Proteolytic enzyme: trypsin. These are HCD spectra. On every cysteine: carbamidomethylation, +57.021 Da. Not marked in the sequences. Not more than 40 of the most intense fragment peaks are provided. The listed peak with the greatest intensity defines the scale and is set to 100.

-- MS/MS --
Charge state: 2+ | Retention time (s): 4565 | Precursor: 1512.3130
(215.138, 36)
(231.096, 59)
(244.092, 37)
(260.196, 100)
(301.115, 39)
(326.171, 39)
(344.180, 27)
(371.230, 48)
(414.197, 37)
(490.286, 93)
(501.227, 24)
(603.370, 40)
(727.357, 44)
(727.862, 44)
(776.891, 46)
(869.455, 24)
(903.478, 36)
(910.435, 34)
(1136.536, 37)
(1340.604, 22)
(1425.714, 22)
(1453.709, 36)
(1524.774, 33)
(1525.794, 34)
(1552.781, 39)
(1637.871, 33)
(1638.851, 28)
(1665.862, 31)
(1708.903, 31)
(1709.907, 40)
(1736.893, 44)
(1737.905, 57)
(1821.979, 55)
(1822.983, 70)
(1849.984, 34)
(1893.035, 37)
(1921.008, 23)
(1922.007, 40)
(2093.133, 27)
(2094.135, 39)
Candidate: YGFTAVDRPEGFLVLAIASLGNEITELK
How sure: fairly confident
Competing matches: n/a
Calculated monoisotopic mass: 3022.6015 Da
Mass error: +3.3 ppm
Backbone bonds with an ion: 12 of 27
Observed mass: 3022.611 Da
Residues whose order the peaks leave open: Y1-R8, P9-E10, G11-L13, S19-L20, G21-E23, T25-E26, L27-K28
Identified fragments:
mz,ion
260.196,y2+
490.286,y4+
603.370,y5+
903.478,y8+
910.435,b8+
1136.536,b10+
1453.709,b13+
1552.781,b14+
776.891,b14++
1665.862,b15+
1736.893,b16+
1849.984,b17+
1921.008,b18+
371.230,y3-H2O+
1425.714,a13+
1524.774,a14+
1637.871,a15+
1708.903,a16+
1821.979,a17+
1893.035,a18+
215.138,IT internal
231.096,TE internal
244.092,NE internal
301.115,GNE internal
326.171,EIT-H2O internal
344.180,EIT internal
414.197,LGNE internal
1709.907,a16+ isotope
1737.905,b16+ isotope
1822.983,a17+ isotope
1922.007,b18+ isotope